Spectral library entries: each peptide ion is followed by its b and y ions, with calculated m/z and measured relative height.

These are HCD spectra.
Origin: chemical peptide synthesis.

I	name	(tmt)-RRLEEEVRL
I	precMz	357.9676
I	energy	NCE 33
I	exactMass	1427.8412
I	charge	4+
mass & Int. % & label \\
887.483 & 4 & y7 \\
774.399 & 10 & y6 \\
645.357 & 19 & y5 \\
571.330 & 13 & b7 2+ \\
522.296 & 26 & y8 2+ \\
521.796 & 56 & b6 2+ \\
516.314 & 38 & y4 \\
457.274 & 24 & b5 2+ \\
433.256 & 7 & b8 3+ \\
392.753 & 12 & b4 2+ \\
387.271 & 100 & y3 \\
386.271 & 5 & b1 \\
381.222 & 17 & b7 3+ \\
348.533 & 35 & y8 3+ \\
348.200 & 94 & b6 3+ \\
328.232 & 5 & b3 2+ \\
305.185 & 40 & b5 3+ \\
288.203 & 70 & y2 \\
271.690 & 10 & b2 2+ \\
262.171 & 77 & b4 3+ \\
219.157 & 5 & b3 3+ \\
194.139 & 2 & y3 2+ \\
193.639 & 6 & b1 2+ \\
181.462 & 34 & b2 3+ \\
132.102 & 10 & y1 \\

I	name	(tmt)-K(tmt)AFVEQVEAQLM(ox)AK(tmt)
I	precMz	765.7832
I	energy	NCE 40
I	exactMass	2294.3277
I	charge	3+
mass & Int. % & label \\
1460.851 & 1 & b9 \\
1389.814 & 3 & b8 \\
1260.772 & 4 & b7 \\
1161.703 & 14 & b6 \\
1033.645 & 20 & b5 \\
904.602 & 12 & b4 \\
835.491 & 3 & y5 \\
805.534 & 17 & b3 \\
794.959 & 3 & b10 2+ \\
730.929 & 11 & b9 2+ \\
707.432 & 8 & y4 \\
695.411 & 31 & b8 2+ \\
658.465 & 12 & b2 \\
630.889 & 30 & b7 2+ \\
594.348 & 15 & y3 \\
587.428 & 18 & b1 \\
581.355 & 100 & b6 2+ \\
517.326 & 65 & b5 2+ \\
452.805 & 27 & b4 2+ \\
447.313 & 57 & y2 \\
403.270 & 47 & b3 2+ \\
376.276 & 46 & y1 \\
354.220 & 1 & y4 2+ \\
329.736 & 17 & b2 2+ \\
297.678 & 2 & y3 2+ \\
294.218 & 7 & b1 2+ \\

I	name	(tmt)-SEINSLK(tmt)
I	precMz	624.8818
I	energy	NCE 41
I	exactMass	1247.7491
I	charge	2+
mass & Int. % & label \\
873.488 & 9 & b6 \\
803.519 & 20 & y5 \\
760.404 & 37 & b5 \\
690.435 & 45 & y4 \\
673.372 & 42 & b4 \\
576.392 & 43 & y3 \\
559.329 & 46 & b3 \\
489.360 & 36 & y2 \\
446.245 & 100 & b2 \\
376.276 & 90 & y1 \\
317.202 & 38 & b1 \\

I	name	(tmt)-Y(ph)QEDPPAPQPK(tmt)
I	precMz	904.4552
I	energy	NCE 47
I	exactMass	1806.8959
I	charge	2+
mass & Int. % & label \\
963.582 & 4 & y7 \\
942.381 & 3 & b5 \\
866.530 & 3 & y6 \\
845.328 & 40 & b4 \\
769.477 & 3 & y5 \\
730.301 & 12 & b3 \\
698.440 & 14 & y4 \\
601.387 & 2 & y3 \\
601.258 & 17 & b2 \\
473.328 & 100 & y2 \\
473.200 & 36 & b1 \\
376.276 & 18 & y1 \\

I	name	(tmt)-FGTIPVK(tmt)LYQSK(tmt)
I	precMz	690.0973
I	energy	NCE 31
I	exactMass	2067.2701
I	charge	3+
mass & Int. % & label \\
1420.893 & 9 & y8 \\
1323.840 & 2 & y7 \\
1314.855 & 2 & b8 \\
1224.772 & 4 & y6 \\
867.514 & 23 & y5 \\
846.527 & 47 & y11 2+ \\
844.513 & 7 & b6 \\
818.016 & 9 & y10 2+ \\
803.492 & 20 & b10 2+ \\
767.492 & 15 & y9 2+ \\
754.430 & 36 & y4 \\
745.445 & 2 & b5 \\
739.463 & 34 & b9 2+ \\
710.950 & 100 & y8 2+ \\
662.424 & 2 & y7 2+ \\
657.931 & 55 & b8 2+ \\
648.392 & 48 & b4 \\
612.889 & 18 & y6 2+ \\
601.389 & 51 & b7 2+ \\
591.366 & 26 & y3 \\
535.308 & 24 & b3 \\
463.308 & 26 & y2 \\
434.260 & 8 & b2 \\
377.239 & 23 & b1 \\
376.276 & 13 & y1 \\

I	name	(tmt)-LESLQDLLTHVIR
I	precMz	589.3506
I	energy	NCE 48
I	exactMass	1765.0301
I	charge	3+
mass & Int. % & label \\
1028.583 & 2 & b7 \\
966.573 & 4 & y8 \\
915.498 & 37 & b6 \\
851.546 & 6 & y7 \\
800.472 & 8 & b5 \\
738.462 & 14 & y6 \\
672.413 & 25 & b4 \\
625.378 & 26 & y5 \\
559.329 & 100 & b3 \\
524.330 & 18 & y4 \\
472.297 & 78 & b2 \\
387.271 & 23 & y3 \\
343.254 & 34 & b1 \\
313.193 & 2 & y5 2+ \\
288.203 & 16 & y2 \\
262.669 & 12 & y4 2+ \\
175.119 & 35 & y1 \\

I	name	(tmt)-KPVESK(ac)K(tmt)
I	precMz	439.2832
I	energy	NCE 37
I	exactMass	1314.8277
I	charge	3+
mass & Int. % & label \\
861.524 & 8 & y5 \\
770.461 & 2 & b5 \\
762.456 & 20 & y4 \\
683.429 & 8 & b4 \\
633.413 & 44 & y3 \\
554.386 & 27 & b3 \\
546.381 & 27 & y2 \\
479.792 & 1 & y6 2+ \\
470.787 & 2 & b6 2+ \\
455.318 & 38 & b2 \\
376.276 & 100 & y1 \\
342.218 & 8 & b4 2+ \\
317.210 & 7 & y3 2+ \\
277.697 & 1 & b3 2+ \\
273.694 & 14 & y2 2+ \\
228.163 & 3 & b2 2+ \\

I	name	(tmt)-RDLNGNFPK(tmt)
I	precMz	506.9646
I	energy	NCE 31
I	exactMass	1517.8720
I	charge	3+
mass & Int. % & label \\
1046.558 & 6 & b7 \\
1018.588 & 10 & y7 \\
905.504 & 1 & y6 \\
899.490 & 16 & b6 \\
791.461 & 4 & y5 \\
785.447 & 2 & b5 \\
734.440 & 2 & y4 \\
728.425 & 2 & b4 \\
620.397 & 10 & y3 \\
614.382 & 2 & b3 \\
572.309 & 3 & b8 2+ \\
523.783 & 33 & b7 2+ \\
473.328 & 100 & y2 \\
450.248 & 41 & b6 2+ \\
393.227 & 7 & b5 2+ \\
386.271 & 1 & b1 \\
376.276 & 31 & y1 \\
364.716 & 6 & b4 2+ \\
310.702 & 5 & y3 2+ \\
307.695 & 1 & b3 2+ \\
251.153 & 18 & b2 2+ \\
237.168 & 30 & y2 2+ \\

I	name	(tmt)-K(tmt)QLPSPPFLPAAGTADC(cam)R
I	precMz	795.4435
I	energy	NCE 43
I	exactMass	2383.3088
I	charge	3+
mass & Int. % & label \\
1372.668 & 2 & y13 \\
1275.615 & 8 & y12 \\
1178.562 & 4 & y11 \\
1031.494 & 6 & y10 \\
1012.656 & 11 & b5 \\
925.624 & 2 & b4 \\
918.410 & 46 & y9 \\
828.571 & 24 & b3 \\
821.357 & 10 & y8 \\
750.320 & 12 & y7 \\
715.487 & 32 & b2 \\
679.283 & 9 & y6 \\
677.418 & 4 & b8 2+ \\
622.261 & 2 & y5 \\
603.884 & 2 & b7 2+ \\
587.428 & 29 & b1 \\
555.358 & 11 & b6 2+ \\
521.214 & 3 & y4 \\
506.831 & 52 & b5 2+ \\
463.315 & 9 & b4 2+ \\
459.709 & 2 & y9 2+ \\
450.177 & 3 & y3 \\
414.789 & 61 & b3 2+ \\
358.247 & 47 & b2 2+ \\
335.150 & 100 & y2 \\
294.218 & 12 & b1 2+ \\
175.119 & 19 & y1 \\

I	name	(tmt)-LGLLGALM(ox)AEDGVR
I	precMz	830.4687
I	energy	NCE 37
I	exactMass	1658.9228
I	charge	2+
mass & Int. % & label \\
1485.818 & 1 & b13 \\
1329.729 & 3 & b11 \\
1317.683 & 3 & y13 \\
1214.702 & 1 & b10 \\
1147.578 & 2 & y11 \\
1034.494 & 3 & y10 \\
1014.622 & 2 & b8 \\
867.586 & 18 & b7 \\
754.502 & 26 & b6 \\
683.465 & 14 & b5 \\
646.315 & 6 & y6 \\
626.444 & 21 & b4 \\
575.278 & 2 & y5 \\
513.360 & 33 & b3 \\
446.236 & 14 & y4 \\
400.276 & 21 & b2 \\
343.254 & 24 & b1 \\
331.209 & 100 & y3 \\
274.187 & 2 & y2 \\
175.119 & 24 & y1 \\

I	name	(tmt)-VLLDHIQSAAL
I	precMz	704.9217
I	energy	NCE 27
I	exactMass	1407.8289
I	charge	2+
mass & Int. % & label \\
920.577 & 10 & b6 \\
807.493 & 9 & b5 \\
670.434 & 6 & b4 \\
639.374 & 100 & b10 2+ \\
603.856 & 54 & b9 2+ \\
602.351 & 1 & y6 \\
568.337 & 36 & b8 2+ \\
524.821 & 52 & b7 2+ \\
489.267 & 7 & y5 \\
460.792 & 13 & b6 2+ \\
404.250 & 14 & b5 2+ \\
203.139 & 1 & y2 \\

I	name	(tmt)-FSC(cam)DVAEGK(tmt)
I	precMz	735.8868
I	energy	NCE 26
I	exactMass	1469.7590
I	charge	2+
mass & Int. % & label \\
1095.498 & 15 & b8 \\
1094.535 & 32 & y8 \\
1038.476 & 48 & b7 \\
1007.503 & 10 & y7 \\
909.434 & 15 & b6 \\
847.472 & 9 & y6 \\
838.397 & 21 & b5 \\
739.328 & 100 & b4 \\
732.445 & 95 & y5 \\
633.377 & 26 & y4 \\
624.301 & 11 & b3 \\
562.340 & 18 & y3 \\
464.271 & 12 & b2 \\
433.297 & 69 & y2 \\
377.239 & 38 & b1 \\
376.276 & 5 & y1 \\

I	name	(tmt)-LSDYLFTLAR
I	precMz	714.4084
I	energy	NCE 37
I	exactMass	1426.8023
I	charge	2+
mass & Int. % & label \\
1253.698 & 17 & b9 \\
1182.661 & 6 & b8 \\
1085.563 & 44 & y9 \\
1069.577 & 25 & b7 \\
998.531 & 11 & y8 \\
968.529 & 32 & b6 \\
883.504 & 84 & y7 \\
821.461 & 85 & b5 \\
720.440 & 10 & y6 \\
708.377 & 66 & b4 \\
607.356 & 11 & y5 \\
545.313 & 100 & b3 \\
460.288 & 11 & y4 \\
430.286 & 13 & b2 \\
359.240 & 9 & y3 \\
343.254 & 41 & b1 \\
246.156 & 11 & y2 \\
175.119 & 94 & y1 \\